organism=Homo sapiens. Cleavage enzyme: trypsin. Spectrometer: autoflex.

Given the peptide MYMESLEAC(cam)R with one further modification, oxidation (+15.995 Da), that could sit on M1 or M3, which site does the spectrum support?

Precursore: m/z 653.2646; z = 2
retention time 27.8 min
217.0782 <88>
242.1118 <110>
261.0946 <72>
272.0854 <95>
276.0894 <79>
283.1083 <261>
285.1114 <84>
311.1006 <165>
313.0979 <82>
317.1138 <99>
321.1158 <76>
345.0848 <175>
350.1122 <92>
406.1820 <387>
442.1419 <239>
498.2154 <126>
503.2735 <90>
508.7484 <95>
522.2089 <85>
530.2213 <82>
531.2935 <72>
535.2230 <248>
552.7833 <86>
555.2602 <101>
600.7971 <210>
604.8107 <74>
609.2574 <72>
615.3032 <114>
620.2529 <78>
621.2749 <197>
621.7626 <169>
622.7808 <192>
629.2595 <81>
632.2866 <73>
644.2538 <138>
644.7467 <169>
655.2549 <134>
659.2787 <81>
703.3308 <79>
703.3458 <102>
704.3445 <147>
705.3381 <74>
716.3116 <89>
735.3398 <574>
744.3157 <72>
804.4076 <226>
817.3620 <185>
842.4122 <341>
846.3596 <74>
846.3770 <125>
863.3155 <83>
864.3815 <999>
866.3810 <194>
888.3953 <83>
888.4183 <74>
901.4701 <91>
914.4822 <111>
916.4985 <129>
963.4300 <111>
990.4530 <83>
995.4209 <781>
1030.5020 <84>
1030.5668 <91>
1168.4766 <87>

With the modification at M1, the peptide reads M(ox)YMESLEAC(cam)R. On the basis of b2+ at 311.1006, y8++ at 498.2154 and y8+ at 995.4209, the site that fits is M1, not M3.

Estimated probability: 0.99
Ion assignments:
| m/z | ion |
|---|---|
| 864.3815 | y7+ |
| 995.4209 | y8+ |
| 735.3398 | y6+ |
| 406.1820 | y3+ |
| 283.1083 | a2+ |
| 535.2230 | y4+ |
| 442.1419 | b3+ |
| 644.7467 | precursor-NH3++ |
| 311.1006 | b2+ |
| 644.2538 | precursor-H2O++ |
| 498.2154 | y8++ |
| 846.3770 | y7-H2O+ |
| 217.0782 | internal ES |